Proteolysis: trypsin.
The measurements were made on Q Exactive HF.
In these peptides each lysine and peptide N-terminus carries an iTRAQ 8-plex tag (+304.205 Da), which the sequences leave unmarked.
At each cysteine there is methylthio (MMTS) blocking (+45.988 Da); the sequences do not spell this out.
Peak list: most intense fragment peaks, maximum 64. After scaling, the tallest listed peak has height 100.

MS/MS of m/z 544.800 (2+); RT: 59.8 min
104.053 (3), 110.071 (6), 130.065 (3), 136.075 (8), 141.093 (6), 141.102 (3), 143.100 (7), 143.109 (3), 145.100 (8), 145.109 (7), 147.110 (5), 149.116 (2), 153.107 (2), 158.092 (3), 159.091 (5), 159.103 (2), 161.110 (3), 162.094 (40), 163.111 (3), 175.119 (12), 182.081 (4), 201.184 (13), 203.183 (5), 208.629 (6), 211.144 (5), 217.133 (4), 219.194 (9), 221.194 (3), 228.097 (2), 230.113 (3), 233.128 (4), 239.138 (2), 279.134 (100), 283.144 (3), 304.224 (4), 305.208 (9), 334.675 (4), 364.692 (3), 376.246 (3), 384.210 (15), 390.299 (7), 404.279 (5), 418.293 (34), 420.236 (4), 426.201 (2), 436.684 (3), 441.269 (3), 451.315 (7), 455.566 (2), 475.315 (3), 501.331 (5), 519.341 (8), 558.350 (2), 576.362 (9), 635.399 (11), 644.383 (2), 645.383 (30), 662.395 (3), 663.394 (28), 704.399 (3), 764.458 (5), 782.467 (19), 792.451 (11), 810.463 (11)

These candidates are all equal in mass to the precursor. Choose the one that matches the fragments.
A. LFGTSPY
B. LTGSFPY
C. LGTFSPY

LTGSFPY, listed as B. Totals of matched b and y ions: 4 for A, 8 for B and 6 for C.

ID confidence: 99%
Annotation:
- imm(Y), 136.075
- y1, 182.081
- y2, 279.134
- a1, 390.299
- b1, 418.293
- y3, 426.201
- b2-H2O, 501.331
- b2, 519.341
- b3-H2O, 558.350
- b3, 576.362
- a4, 635.399
- b4-H2O, 645.383
- b4, 663.394
- a5, 782.467
- b5-H2O, 792.451
- b5, 810.463